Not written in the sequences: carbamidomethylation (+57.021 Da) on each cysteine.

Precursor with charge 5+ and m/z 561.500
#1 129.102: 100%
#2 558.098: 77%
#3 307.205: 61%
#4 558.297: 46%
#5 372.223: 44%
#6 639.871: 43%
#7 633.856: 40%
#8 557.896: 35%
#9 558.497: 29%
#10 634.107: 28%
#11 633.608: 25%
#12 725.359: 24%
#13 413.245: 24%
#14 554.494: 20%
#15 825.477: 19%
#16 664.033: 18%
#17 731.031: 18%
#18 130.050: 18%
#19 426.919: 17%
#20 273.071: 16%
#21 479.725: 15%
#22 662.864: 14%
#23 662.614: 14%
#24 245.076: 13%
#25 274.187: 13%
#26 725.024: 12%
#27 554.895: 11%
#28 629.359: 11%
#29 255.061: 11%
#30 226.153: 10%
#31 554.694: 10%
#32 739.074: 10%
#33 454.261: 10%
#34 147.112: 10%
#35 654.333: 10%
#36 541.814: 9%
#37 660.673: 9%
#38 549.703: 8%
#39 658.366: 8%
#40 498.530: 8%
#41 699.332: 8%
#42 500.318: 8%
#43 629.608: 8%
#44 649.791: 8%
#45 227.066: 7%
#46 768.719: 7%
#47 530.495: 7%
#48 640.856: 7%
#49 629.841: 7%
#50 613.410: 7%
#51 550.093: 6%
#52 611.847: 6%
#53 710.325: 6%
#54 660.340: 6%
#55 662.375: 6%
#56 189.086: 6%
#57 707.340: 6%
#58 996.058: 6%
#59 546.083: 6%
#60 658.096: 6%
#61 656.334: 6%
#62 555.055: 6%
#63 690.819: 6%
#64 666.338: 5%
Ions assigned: y1-H2O 129.10, a1 130.05, y1 147.11, internal ST 189.09, internal KP 226.15, a2 245.08, b2-H2O 255.06, b2 273.07, y5^2 307.21, y3 372.22, y7^2 413.25, y11^3 426.92, y4 500.32, y9^2 541.81, p-H2O^5 557.90, p-NH3^5 558.10, p-NH3^5 13C 558.30, p-NH3^5 13C2 558.50, y5 613.41, y11^2 639.87, b11^2 649.79, b17^3 660.34, b17^3 13C 660.67, y17^3 664.03, b12-NH3^2 690.82, b12^2 699.33, b19^3 731.03, y19^3 739.07, b20^3 768.72, y7 825.48
Putative IDs:
1) [Acetyl]-DDSTKPKPEEEVKPVKEPDIKPQK, confident, 99%
Modifications: acetylation on the N-terminus
Molecular formula: C123H203N31O43
Monoisotopic mass: 2802.4651 Da
Species: Homo sapiens
Measured neutral mass: 2802.464 Da
Residues the ladder does not order: D1-D2, S3-K5, P6-K7, P8-E11, P14-V15, K16-E17, P18-D19, P22-Q23

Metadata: This one is from Homo sapiens. Enzyme used for proteolysis: trypsin. Tandem mass spectra were obtained by HCD.